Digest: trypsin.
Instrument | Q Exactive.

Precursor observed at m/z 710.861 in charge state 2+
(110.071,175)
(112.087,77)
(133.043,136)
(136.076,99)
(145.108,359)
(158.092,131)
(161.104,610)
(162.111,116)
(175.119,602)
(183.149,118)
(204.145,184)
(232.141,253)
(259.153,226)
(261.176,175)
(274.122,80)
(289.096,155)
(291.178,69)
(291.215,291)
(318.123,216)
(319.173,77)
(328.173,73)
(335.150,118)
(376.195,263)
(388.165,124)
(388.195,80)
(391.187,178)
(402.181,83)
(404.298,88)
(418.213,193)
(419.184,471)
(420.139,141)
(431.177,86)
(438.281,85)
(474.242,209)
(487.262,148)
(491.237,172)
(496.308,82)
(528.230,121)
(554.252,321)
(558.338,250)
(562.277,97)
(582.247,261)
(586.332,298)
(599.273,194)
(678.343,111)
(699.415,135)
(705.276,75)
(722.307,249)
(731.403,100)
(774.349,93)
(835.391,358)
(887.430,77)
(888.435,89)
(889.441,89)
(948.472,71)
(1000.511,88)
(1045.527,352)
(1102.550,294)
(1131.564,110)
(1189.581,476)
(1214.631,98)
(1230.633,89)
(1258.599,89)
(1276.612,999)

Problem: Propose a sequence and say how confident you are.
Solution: (itraq4)-SSGPILC(cam)QVC(cam)R
Est. probability: 0.99

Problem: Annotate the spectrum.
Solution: 175.119 y1 +R; 335.150 y2 +C(cam); 562.277 y4 +QV; 722.307 y5 +C(cam); 835.391 y6 +L; 948.472 y7 +I; 1045.527 y8 +P; 1102.550 y9 +G; 1189.581 y10 +S; 232.141 b1 +(itraq4)-S; 319.173 b2 +S; 376.195 b3 +G; 586.332 b5 +PI; 699.415 b6 +L; 158.092 y1-NH3; 318.123 y2-NH3; 705.276 y5-NH3; 204.145 a1; 291.178 a2; 558.338 a5; 388.165 C(cam)QV internal; 402.181 LC(cam)Q internal; 112.087 imm R-NH3; 133.043 imm C(cam); 145.108 tag ion

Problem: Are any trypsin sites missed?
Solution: Missed cleavages: none.